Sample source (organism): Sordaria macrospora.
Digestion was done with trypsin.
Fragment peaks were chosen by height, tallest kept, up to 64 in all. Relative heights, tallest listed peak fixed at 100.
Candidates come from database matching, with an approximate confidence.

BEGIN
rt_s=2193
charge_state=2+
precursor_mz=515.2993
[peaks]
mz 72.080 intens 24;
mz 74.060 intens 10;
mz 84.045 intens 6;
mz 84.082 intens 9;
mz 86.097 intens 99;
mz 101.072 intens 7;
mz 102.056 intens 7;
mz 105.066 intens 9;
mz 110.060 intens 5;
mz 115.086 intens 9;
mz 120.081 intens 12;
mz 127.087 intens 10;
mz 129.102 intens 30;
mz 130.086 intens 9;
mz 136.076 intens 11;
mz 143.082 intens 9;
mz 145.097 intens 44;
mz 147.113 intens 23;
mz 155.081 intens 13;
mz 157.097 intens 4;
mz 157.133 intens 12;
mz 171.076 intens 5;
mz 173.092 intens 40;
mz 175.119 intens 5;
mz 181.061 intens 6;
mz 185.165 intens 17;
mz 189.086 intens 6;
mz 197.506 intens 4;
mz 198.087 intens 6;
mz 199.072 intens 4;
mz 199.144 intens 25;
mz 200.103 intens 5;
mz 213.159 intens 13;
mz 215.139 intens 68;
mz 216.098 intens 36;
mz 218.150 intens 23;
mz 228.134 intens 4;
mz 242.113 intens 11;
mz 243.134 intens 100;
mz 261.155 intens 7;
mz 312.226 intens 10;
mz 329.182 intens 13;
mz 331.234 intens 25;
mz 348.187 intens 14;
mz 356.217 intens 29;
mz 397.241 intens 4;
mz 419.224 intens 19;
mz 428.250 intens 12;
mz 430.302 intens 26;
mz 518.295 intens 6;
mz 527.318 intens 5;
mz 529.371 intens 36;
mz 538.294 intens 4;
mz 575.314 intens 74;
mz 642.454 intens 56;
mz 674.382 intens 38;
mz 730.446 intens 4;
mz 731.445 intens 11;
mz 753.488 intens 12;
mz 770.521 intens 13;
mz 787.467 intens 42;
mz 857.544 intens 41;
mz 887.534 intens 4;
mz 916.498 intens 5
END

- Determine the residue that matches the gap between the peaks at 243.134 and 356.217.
  Observed difference: 113.083. Matching residue: leucine or isoleucine (L/I). Residue mass: 113.084.

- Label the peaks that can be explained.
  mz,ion
147.113,y1
261.155,y2
348.187,y3
419.224,y4
518.295,y5
575.314,y6
674.382,y7
787.467,y8
243.134,b2
356.217,b3
129.102,y1-H2O
130.086,y1-NH3
329.182,y7-NH3++
215.139,a2
157.097,int. VG
185.165,int. LV-CO
213.159,int. LV
228.134,int. GVA
72.080,immonium V
84.045,immonium E-H2O
84.082,immonium K-NH3
86.097,immonium L/I
102.056,immonium E

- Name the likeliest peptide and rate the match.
  #1 LELVGVASNK (confidence 99%)

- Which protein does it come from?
  Serine hydroxymethyltransferase (SMACR_07643, A0A8S8ZYD5), residues 434 to 443.

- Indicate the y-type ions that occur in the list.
  y1, y2, y3, y4, y5, y6, y7 and y8.

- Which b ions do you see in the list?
  b2 and b3.